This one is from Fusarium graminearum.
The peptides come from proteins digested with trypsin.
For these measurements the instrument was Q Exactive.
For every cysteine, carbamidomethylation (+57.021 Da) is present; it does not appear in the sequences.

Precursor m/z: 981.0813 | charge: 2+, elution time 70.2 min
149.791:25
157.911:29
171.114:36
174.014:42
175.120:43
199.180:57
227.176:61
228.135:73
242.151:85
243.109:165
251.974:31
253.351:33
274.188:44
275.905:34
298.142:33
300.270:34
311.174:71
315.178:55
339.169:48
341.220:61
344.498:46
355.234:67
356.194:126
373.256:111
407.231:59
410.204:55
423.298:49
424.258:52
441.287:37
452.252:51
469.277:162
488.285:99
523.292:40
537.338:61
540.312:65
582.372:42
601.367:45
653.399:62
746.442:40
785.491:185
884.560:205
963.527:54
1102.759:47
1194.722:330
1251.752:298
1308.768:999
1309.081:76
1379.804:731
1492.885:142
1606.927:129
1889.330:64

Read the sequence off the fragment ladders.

The 2+ precursor at m/z 981.0813 corresponds to a neutral mass of 1960.148 Da.

y ions, from the C-terminus, starting at water plus a proton (19.018):
y1 175.120: +156.102 = R
y2 274.188: +99.068 = V
y3 373.256: +99.068 = V
y4 488.285: +115.029 = D
y5 601.367: +113.082 = L/I
y7 785.491: +184.124 = tentatively A + L/I, order unknown
y8 884.560: +99.069 = V
y ion 1194.722: +310.162 = an unresolved gap
y ion 1251.752: +57.030 = G
y ion 1308.768: +57.016 = G
y ion 1379.804: +71.036 = A
y ion 1492.885: +113.081 = L/I
y ion 1606.927: +114.042 = N
How far from the last y ion to MH+? 354.23 = an unresolved gap

With a proton (1.007) as the starting point, the b ladder from the N-terminus reads:
b2 227.176: +226.169 = perhaps L/I + L/I
b3 355.234: +128.058 = Q
b4 469.277: +114.043 = N
b6 653.399: +184.122 = tentatively A + L/I, order unknown

Sequence with mass gaps: (226.169 Da)QNLAGG(310.162 Da)V(184.124 Da)LDVVR. Read L as L or I.

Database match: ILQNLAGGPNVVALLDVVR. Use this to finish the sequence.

The gap of 226.169 is IL, calculated 226.168.
The gap of 310.162 is PNV, calculated 310.164.
The gap of 184.124 is AL, calculated 184.121.
The whole peptide comes to 1960.147 Da, against 1960.148 measured.

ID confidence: 99%
Ion assignments: 171.114 (VA internal); 175.120 (y1); 199.180 (a2); 227.176 (b2); 228.135 (NL internal); 242.151 (LQ internal); 243.109 (QN internal); 274.188 (y2); 311.174 (PNV internal); 355.234 (b3); 356.194 (LQN internal); 373.256 (y3); 441.287 (a4); 452.252 (b4-NH3); 469.277 (b4); 488.285 (y4); 601.367 (y5); 653.399 (b6); 785.491 (y7); 884.560 (y8); 1194.722 (y11); 1251.752 (y12); 1308.768 (y13); 1379.804 (y14); 1492.885 (y15); 1606.927 (y16)